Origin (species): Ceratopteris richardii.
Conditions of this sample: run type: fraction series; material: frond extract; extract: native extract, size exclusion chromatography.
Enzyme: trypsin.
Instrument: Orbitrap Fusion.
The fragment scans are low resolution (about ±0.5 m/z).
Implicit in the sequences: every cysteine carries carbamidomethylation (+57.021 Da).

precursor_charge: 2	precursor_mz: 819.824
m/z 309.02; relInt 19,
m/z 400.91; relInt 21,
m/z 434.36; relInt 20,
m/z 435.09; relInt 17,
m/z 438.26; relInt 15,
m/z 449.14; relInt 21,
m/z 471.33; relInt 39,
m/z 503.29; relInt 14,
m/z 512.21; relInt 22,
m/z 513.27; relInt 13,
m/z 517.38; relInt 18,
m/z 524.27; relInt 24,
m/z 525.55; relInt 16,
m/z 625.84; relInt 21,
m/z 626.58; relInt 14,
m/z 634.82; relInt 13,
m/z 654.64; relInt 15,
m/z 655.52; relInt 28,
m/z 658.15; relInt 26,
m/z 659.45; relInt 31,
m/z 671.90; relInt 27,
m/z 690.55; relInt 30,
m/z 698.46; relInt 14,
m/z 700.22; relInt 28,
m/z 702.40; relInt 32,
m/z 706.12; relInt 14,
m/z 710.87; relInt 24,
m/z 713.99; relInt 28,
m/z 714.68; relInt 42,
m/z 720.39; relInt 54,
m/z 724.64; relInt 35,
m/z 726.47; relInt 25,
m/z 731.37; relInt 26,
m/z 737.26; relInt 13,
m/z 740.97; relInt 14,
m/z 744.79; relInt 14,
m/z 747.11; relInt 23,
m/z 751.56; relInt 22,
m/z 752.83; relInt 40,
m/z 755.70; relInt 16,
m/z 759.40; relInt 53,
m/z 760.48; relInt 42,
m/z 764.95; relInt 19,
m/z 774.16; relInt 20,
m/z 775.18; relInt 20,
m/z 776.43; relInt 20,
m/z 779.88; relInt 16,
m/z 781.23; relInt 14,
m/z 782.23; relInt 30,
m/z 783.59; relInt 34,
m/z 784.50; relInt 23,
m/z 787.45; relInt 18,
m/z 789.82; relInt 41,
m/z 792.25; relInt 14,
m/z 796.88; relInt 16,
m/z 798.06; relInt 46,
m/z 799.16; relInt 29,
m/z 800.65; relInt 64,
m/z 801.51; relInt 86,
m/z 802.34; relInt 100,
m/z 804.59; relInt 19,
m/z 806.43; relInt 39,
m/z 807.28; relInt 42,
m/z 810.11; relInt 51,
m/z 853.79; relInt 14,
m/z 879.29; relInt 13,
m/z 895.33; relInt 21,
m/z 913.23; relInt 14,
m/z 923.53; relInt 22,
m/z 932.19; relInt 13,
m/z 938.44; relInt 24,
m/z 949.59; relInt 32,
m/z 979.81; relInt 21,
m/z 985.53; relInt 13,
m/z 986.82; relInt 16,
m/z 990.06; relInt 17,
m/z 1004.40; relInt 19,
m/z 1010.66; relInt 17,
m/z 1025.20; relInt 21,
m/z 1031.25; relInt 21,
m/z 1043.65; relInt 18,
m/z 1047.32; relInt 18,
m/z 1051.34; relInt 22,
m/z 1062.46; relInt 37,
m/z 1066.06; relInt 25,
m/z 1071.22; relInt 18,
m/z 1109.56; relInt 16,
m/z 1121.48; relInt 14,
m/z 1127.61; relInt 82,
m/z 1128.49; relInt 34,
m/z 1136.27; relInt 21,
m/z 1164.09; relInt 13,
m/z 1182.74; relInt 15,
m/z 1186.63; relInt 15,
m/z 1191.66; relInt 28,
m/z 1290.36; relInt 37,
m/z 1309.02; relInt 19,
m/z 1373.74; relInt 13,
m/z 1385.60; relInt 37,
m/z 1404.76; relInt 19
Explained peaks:
* 512.21 = y4
* 726.47 = y6 +DV
* 1004.40 = y8 +DY
* 913.23 = b9
* 1127.61 = b11 +DV
* 1290.36 = b12 +Y
* 895.33 = b9-H2O
* 1385.60 = b13-H2O
* 1128.49 = b11 isotope
Assignment: ACASGSTDYDVYLCG
Estimated confidence: fairly high, 90%
Modifications: only the fixed ones
Calculated mass: 1637.6338 Da
Share of listed intensity explained: 11%
Cleavages seen: 4 of 14
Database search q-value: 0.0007
Precursor neutral mass: 1637.633 Da